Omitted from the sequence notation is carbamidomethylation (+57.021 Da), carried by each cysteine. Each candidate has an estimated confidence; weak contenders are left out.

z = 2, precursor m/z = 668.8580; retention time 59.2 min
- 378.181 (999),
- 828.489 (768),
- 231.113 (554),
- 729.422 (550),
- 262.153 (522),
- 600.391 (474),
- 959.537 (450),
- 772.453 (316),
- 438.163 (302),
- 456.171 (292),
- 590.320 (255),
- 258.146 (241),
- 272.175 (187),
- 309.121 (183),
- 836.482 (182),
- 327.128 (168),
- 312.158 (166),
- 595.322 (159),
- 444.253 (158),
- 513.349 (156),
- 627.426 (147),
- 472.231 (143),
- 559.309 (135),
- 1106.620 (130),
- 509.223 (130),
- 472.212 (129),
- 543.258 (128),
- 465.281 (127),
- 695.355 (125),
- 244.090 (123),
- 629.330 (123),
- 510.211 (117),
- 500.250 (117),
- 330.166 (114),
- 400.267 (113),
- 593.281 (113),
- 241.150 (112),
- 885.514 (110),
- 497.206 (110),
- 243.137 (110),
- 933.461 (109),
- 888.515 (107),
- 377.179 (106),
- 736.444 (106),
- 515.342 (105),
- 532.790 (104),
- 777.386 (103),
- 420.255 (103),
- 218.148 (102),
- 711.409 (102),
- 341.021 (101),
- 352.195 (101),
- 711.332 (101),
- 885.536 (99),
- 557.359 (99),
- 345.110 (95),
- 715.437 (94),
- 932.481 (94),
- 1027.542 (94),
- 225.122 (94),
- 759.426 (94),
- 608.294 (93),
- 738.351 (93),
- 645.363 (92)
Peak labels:
272.175 → y2 +PR
400.267 → y3 +K
513.349 → y4 +L
600.391 → y5 +S
729.422 → y6 +E
828.489 → y7 +V
959.537 → y8 +M
1106.620 → y9 +F
231.113 → b2 +(+26)-FG
378.181 → b3 +F
509.223 → b4 +M
608.294 → b5 +V
711.409 → y6-H2O
312.158 → internal-ESL-H2O
330.166 → internal-ESL
Candidate peptides:
- (+26)-FGFMVESLKPR (0.70)

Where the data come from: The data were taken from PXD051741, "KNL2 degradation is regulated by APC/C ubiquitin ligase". Organism: Arabidopsis thaliana. Sample details: extract: IgG bead affinity purification, in-gel tryptic digest. Proteins were cut into peptides with trypsin. The instrument in this experiment was maXis.